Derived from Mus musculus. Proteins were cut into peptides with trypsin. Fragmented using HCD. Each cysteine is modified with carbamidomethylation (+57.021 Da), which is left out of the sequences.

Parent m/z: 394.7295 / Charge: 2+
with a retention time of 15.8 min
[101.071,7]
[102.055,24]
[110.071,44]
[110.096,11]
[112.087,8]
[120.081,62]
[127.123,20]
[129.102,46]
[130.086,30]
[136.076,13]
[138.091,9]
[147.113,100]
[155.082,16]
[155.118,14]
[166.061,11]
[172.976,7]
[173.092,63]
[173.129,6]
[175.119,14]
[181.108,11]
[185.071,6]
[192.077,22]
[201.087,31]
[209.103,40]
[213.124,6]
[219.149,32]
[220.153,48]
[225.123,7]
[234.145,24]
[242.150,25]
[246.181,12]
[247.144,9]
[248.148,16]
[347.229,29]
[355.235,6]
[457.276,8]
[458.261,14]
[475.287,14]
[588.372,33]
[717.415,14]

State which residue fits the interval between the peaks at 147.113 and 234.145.
Difference 87.032, in line with serine (S) (residue mass 87.032).

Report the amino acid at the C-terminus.
K, that is, lysine.

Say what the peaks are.
147.113 y1, 173.092 a2, 129.102 y1-H2O, 588.372 y5, 201.087 b2, 130.086 y1-NH3, 347.229 y3, 234.145 y2, 102.055 imm E, 475.287 y4, 717.415 y6, 458.261 y4-NH3, 457.276 y4-H2O, 101.071 imm Q, 355.235 internal IQL

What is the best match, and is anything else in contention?
1) AEIQLSK, firm

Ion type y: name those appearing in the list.
y1, y2, y3, y4, y5 and y6.